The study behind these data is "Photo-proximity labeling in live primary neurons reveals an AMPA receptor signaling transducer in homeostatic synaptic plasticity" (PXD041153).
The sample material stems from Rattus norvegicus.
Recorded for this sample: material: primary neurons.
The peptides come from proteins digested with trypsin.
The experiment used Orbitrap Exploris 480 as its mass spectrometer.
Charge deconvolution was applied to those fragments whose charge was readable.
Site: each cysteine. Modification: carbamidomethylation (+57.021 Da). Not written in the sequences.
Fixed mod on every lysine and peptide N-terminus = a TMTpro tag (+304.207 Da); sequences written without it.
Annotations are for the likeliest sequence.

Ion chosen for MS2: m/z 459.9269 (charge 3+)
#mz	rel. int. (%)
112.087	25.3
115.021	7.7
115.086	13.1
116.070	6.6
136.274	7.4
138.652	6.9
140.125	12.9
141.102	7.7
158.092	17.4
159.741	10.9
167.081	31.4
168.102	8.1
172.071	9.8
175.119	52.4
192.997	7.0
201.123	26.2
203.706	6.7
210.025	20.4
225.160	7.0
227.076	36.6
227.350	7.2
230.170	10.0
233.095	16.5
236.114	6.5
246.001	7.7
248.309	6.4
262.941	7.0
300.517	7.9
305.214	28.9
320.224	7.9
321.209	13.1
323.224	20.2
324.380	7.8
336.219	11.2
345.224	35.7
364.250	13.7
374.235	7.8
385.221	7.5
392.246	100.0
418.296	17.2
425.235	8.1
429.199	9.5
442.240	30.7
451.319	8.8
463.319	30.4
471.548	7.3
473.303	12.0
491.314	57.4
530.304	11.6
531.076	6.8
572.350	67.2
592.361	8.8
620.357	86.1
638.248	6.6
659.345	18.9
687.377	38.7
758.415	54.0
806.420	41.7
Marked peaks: y1 +R at 175.119 | y3 +GL at 345.224 | y5 +IN at 572.350 | y6 +D at 687.377 | y7 +A at 758.415 | b1 +S at 392.246 | b2 +V at 491.314 | b3 +E at 620.357 | b5 +AD at 806.420 | y1-NH3 at 158.092 | y4-NH3 at 442.240 | b2-H2O at 473.303 | a1 at 364.250 | a2 at 463.319 | a3 at 592.361 | internal-NG at 172.071 | internal-EADI at 429.199 | R-NH3 immonium at 112.087 | whole tag at 305.214
Putative peptide: SVEADINGLR
ID confidence: near certain
Modifications: only the fixed ones
Formula: C52[13C]7H101N15[15N]2O20
Calculated mass: 1376.7584 Da
Precursor mass error: +0.3 ppm
Share of listed intensity explained: 62%
Backbone bonds with an ion: 7 of 9
Precursor neutral mass: 1376.759 Da
Order not shown by the fragments: I6-N7, G8-L9